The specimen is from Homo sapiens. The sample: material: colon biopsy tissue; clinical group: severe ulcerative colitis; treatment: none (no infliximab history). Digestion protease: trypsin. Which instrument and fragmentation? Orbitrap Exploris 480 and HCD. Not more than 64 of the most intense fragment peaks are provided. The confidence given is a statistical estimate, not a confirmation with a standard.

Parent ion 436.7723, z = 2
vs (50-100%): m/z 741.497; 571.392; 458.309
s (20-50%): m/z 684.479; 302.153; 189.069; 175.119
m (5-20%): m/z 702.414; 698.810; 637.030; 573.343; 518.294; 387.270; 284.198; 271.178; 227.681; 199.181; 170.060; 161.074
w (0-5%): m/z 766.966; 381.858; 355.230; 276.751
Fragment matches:
mz,ion
175.119,y(1) +R
387.270,y(3) +VL
458.309,y(4) +A
571.392,y(5) +L
684.479,y(6) +L
741.497,y(7) +G
189.069,b(2) +MG
302.153,b(3) +L
271.178,y(2)-NH3
161.074,a(2)
284.198,internal GLL
Peptide: MGLLAVLR
Confidence in the match: near certain
PTMs: none
Theoretical neutral mass: 871.5313 Da
Share of listed intensity explained: 86%